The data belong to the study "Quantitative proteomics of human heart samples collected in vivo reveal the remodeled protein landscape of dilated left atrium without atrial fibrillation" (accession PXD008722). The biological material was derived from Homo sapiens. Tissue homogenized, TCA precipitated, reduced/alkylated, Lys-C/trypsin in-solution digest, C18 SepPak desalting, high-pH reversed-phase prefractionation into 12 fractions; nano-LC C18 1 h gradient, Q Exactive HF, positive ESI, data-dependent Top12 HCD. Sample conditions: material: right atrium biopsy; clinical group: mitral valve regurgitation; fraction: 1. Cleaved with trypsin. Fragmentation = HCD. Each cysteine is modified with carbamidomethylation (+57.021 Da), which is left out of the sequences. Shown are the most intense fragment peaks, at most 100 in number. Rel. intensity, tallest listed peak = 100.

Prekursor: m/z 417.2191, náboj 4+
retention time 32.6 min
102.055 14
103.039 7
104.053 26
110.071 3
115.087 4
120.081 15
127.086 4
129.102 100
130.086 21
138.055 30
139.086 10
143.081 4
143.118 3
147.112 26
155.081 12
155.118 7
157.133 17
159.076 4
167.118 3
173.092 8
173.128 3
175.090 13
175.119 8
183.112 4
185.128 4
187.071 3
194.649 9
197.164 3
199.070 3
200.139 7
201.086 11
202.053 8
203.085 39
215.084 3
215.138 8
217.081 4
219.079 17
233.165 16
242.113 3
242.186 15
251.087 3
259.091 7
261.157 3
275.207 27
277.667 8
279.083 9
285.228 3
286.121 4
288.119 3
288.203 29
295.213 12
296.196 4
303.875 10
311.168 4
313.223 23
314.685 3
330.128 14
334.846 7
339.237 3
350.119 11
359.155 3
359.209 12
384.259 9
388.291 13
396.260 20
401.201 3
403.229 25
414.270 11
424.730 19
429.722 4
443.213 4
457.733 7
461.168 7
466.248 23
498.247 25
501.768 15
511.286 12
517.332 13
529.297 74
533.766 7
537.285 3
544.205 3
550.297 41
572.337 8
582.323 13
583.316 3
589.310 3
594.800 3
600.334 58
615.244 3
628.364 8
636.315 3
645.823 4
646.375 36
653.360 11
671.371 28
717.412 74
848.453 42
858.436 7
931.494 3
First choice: KAITDAAM(ox)MAEELKK (confident, 99%)
Chemical formula: C70H124N18O24S2; Calculated mass: 1664.8477 Da; Mass error: -0.3 ppm; Neutral mass: 1664.847 Da; Stretches of unproven order: K1-A2
Fragment annotation: 102.055 (immonium E); 104.053 (immonium M); 115.087 (internal-AA-CO); 129.102 (y(1)-H2O); 130.086 (y(1)-NH3); 143.081 (internal-AA); 147.112 (y(1)); 157.133 (internal-AI-CO); 159.076 (internal-DA-CO); 173.092 (internal-AE-CO); 175.090 (internal-MA-CO); 183.112 (b(2)-NH3); 185.128 (internal-AI); 187.071 (internal-DA); 194.649 (y(3)^2+); 199.070 (internal-TD-H2O); 200.139 (b(2)); 201.086 (internal-AE); 203.085 (internal-MA); 215.138 (internal-IT); 217.081 (internal-TD); 219.079 (internal-AM(ox)); 242.186 (internal-LK); 251.087 (internal-M(ox)M-CO); 259.091 (internal-EE); 275.207 (y(2)); 279.083 (internal-M(ox)M); 285.228 (a(3)); 288.119 (internal-TDA); 295.213 (b(3)-H2O); 296.196 (b(3)-NH3); 313.223 (b(3)); 314.685 (y(5)-H2O^2+); 330.128 (internal-AEE); 350.119 (internal-AM(ox)M); 359.155 (internal-TDAA); 359.209 (y(6)^2+); 388.291 (y(3)); 396.260 (b(4)-H2O); 401.201 (internal-AITD); 414.270 (b(4)); 424.730 (y(7)^2+); 443.213 (internal-AEEL); 461.168 (internal-MAEE); 466.248 (y(8)-CH4SO^2+); 498.247 (y(8)^2+); 501.768 (y(9)-CH4SO^2+); 511.286 (b(5)-H2O); 517.332 (y(4)); 529.297 (b(5)); 533.766 (y(9)^2+); 572.337 (a(6)); 582.323 (b(6)-H2O); 600.334 (b(6)); 628.364 (y(5)-H2O); 646.375 (y(5)); 653.360 (b(7)-H2O); 671.371 (b(7)); 717.412 (y(6)); 848.453 (y(7)); 931.494 (y(8)-CH4SO)